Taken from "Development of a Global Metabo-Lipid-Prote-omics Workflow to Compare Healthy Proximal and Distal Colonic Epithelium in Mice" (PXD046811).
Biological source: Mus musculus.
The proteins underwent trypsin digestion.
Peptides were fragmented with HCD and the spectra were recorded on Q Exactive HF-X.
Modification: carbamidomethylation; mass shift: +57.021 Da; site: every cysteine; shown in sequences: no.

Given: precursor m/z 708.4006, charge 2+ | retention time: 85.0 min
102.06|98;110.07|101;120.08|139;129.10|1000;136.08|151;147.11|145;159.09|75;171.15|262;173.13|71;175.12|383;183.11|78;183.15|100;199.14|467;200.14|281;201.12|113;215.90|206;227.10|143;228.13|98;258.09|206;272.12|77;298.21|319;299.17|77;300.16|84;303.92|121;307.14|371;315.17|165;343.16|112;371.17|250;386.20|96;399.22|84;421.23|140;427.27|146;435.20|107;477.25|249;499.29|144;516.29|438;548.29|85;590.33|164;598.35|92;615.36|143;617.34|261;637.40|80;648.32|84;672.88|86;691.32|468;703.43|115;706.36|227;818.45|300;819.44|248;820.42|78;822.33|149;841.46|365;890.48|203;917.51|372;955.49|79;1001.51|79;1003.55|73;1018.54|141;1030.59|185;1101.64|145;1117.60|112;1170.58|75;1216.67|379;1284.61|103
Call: AKDALVDIIGICK
P(correct): 0.99
Modified residues: only the fixed ones; Elemental formula: C62H110N16O19S; Calculated mass: 1414.7854 Da; Mass error: +0.9 ppm; Bond coverage: 10 of 12; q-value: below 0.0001; From protein: Replication protein A 70 kDa DNA-binding subunit (Rpa1, Q8VEE4); Location: 321-333; Protein's organism: Mus musculus; Residues the ladder does not order: D7-I8, G10-I11
Peak labels: {"y1": 147.11, "y2": 307.14, "y4": 477.25, "y5": 590.33, "y7": 818.45, "y8": 917.51, "y9": 1030.59, "y10": 1101.64, "y11": 1216.67, "y12²⁺": 672.88, "b2": 200.14, "b3": 315.17, "b4": 386.20, "b5": 499.29, "b6": 598.35, "y1-H2O": 129.10, "b2-NH3": 183.11, "internal-DAL": 300.16, "internal-DALV": 399.22}
Probable co-eluting peptide: KANIPIMDTGENPEVPFPR (3+, m/z 709.03): y1 175.12, b4 427.27, y4 516.29, y5 615.36, b6 637.40, y7 841.46, b11 1170.58